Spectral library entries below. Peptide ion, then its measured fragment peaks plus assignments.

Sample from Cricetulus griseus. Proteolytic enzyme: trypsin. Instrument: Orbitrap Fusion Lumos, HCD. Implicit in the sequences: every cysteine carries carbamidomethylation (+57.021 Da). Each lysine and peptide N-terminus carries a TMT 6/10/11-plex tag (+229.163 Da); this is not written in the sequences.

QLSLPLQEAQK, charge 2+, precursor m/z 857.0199
120.081	4	?
136.076	3	?
138.055	4	?
159.092	4	?
173.150	8	?
175.119	5	?
175.156	3	?
176.160	5	?
178.263	13	?
183.149	6	internal LP-CO
186.153	6	?
188.160	7	?
211.144	3	internal LP
230.170	100	tag ion
247.197	5	?
248.181	29	?
303.178	4	?
330.234	24	a1
339.203	10	internal PLQ
358.229	58	b1
376.276	38	y1
443.318	9	a2
447.313	4	?
468.245	7	internal PLQE
471.313	37	b2
487.309	5	y2-NH3
504.335	20	y2
528.335	4	?
530.351	11	a3
539.283	5	internal PLQEA
540.335	18	b3-H2O
558.345	83	b3
575.372	31	y3
625.424	4	?
643.434	20	a4
653.419	16	b4-H2O
659.356	11	?
667.342	4	internal PLQEAQ
671.429	41	b4
686.404	3	y4-H2O
704.414	18	y4
758.425	8	?
768.482	4	b5
815.446	7	y5-NH3
832.473	15	y5
881.566	8	b6
885.484	4	?
888.491	5	?
889.465	7	?
945.557	6	y6
1009.625	7	b7
1018.508	6	?
1024.599	3	y7-H2O
1025.582	5	y7-NH3
1042.610	71	y7
1138.667	8	b8
1155.694	7	y8
1209.703	4	b9
1242.726	11	y9
1355.806	9	y10
1554.905	4	?
1555.907	7	?
1557.914	6	?
1558.912	9	?
Match probability: 99%

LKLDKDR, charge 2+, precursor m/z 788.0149
155.126	13	?
156.123	5	?
157.133	6	?
158.130	6	?
159.133	9	?
173.150	7	?
175.119	53	y1
175.156	5	?
178.256	5	?
178.263	30	?
188.160	6	?
230.170	68	tag ion
248.181	17	?
315.260	6	a1
343.255	11	b1
473.292	8	internal DK
587.373	7	?
616.891	7	y6++
629.393	8	y3-H2O
630.378	11	y3-NH3
647.404	61	y3
652.451	5	?
664.967	6	?
672.518	6	a2
673.432	6	?
700.513	17	b2
700.958	63	b6++
701.943	10	?
708.952	7	?
709.468	11	?
709.961	26	?
710.954	13	?
745.404	7	y4-NH3
757.998	57	?
762.431	10	y4
767.003	8	?
770.496	6	?
779.009	64	precursor-H2O++
779.501	77	precursor-NH3++
813.599	5	b3
830.623	5	?
875.515	8	y5
928.624	64	b4
1232.774	11	y6
1242.783	11	?
1244.783	13	?
1246.791	21	?
1260.797	4	?
1263.810	5	?
1264.798	8	?
1266.785	4	?
1345.857	18	?
1356.861	7	?
1357.864	7	?
1358.863	9	?
1360.870	16	?
1398.883	8	?
1399.875	17	?
1400.900	51	b6
1401.875	13	?
1402.884	35	?
1416.896	59	?
1418.897	55	?
1420.903	100	?
Match probability: 98%

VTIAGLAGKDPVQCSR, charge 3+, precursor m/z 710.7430
169.134	2	?
173.150	2	?
175.119	7	y1
178.261	3	?
187.145	3	?
188.160	2	?
230.171	41	tag ion
245.125	2	y2-NH3
248.182	2	?
262.152	3	y2
301.245	14	a1
325.188	4	internal PVQ
329.240	16	b1
386.262	3	?
405.156	3	y3-NH3
422.183	3	y3
430.287	16	b2
515.378	4	a3
525.362	2	b3-H2O
530.316	5	internal GKD
533.216	2	y4-NH3
543.373	10	b3
550.242	3	y4
601.353	5	internal AGKD
614.409	9	b4
635.421	4	b9++
638.340	2	y9++
655.354	3	?
671.431	16	b5
673.858	2	y10++
692.934	29	b10++
728.353	3	y6-H2O
729.338	6	y6-NH3
746.363	100	y6
756.520	3	a6
758.911	3	y12++
771.459	5	?
776.997	2	?
784.516	7	b6
790.996	3	b12++
794.430	5	y13++
842.496	6	?
850.972	2	y14++
855.551	4	b7
861.391	4	y7
901.497	6	y15++
951.532	2	?
955.581	2	?
986.549	4	?
987.051	11	?
988.553	10	?
1056.628	7	?
1226.734	4	?
1227.738	7	?
1230.742	8	?
1275.671	3	y9
1346.708	3	y10
1516.814	3	y12
1587.852	3	y13
1644.861	2	?
1647.865	2	?
1814.967	2	?
1815.971	3	?
1821.979	3	?
Match probability: 99%

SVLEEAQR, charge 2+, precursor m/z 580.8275
138.055	5	?
154.061	6	?
155.126	4	?
158.092	14	y1-NH3
175.119	73	y1
175.156	4	?
176.160	6	?
178.261	57	?
183.076	4	?
186.153	5	?
188.159	10	?
200.103	9	internal AQ
213.159	4	internal VL
226.118	7	?
230.170	79	tag ion
243.133	7	internal LE
248.181	36	?
259.092	4	internal EE
268.140	9	?
269.124	24	?
286.151	18	y2-NH3
289.207	14	a1
303.178	8	y2
317.202	40	b1
340.162	13	?
357.188	7	y3-NH3
372.177	4	internal LEE
374.215	42	y3
376.276	8	?
388.276	16	a2
398.260	5	b2-H2O
416.270	43	b2
431.244	12	?
489.362	5	?
496.154	4	?
501.361	7	a3
503.258	36	y4
529.355	55	b3
560.396	4	?
621.711	4	?
630.402	8	a4
632.300	11	y5
658.397	89	b4
745.383	24	y6
759.444	33	a5
787.440	100	b5
793.021	4	?
812.474	4	?
830.485	11	a6
844.451	20	y7
858.477	40	b6
875.503	13	?
913.477	4	?
931.484	30	?
958.539	5	a7
970.491	4	?
985.499	11	?
986.529	10	b7
987.514	6	?
988.507	13	?
1002.521	50	?
1003.520	63	?
1005.531	55	?
1006.528	78	?
Match probability: 99%

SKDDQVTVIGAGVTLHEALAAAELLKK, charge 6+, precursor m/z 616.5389
173.129	4	?
178.260	8	?
230.170	15	tag ion
257.161	5	?
267.109	6	internal HE
356.876	5	?
367.272	10	y2++
376.277	14	y1
395.248	14	b3++
399.889	5	?
405.564	14	?
411.568	14	?
423.813	18	y3++
451.230	5	internal LHEA
452.260	5	?
452.761	67	b4++
461.274	19	?
480.355	23	y4++
502.794	6	?
516.290	7	?
516.791	96	b5++
544.877	22	y5++
552.328	21	?
565.825	4	?
566.325	57	b6++
580.395	26	y6++
584.698	13	y12+++
594.837	16	?
602.852	9	?
607.343	8	?
607.844	100	b7-H2O++
636.347	7	?
644.371	4	?
651.432	29	y8++
652.386	6	?
656.076	5	y14+++
657.378	24	b8-H2O++
666.383	48	b8++
707.974	19	y9++
708.106	10	y16+++
722.925	7	b9++
731.785	8	y17+++
733.535	7	y2
737.080	14	b17+++
743.493	35	y10++
750.792	49	y18+++
751.937	5	?
760.759	15	b18+++
765.390	5	?
788.487	16	y19+++
798.454	6	b19+++
808.014	40	y11++
815.465	5	b12++
836.427	6	?
846.619	6	y3
876.544	38	y12++
933.086	10	y13++
949.512	6	?
959.703	4	y4
983.609	12	y14++
1088.745	5	y5
1159.782	6	y6
1230.819	8	y7
1301.856	6	y8
Match probability: 99%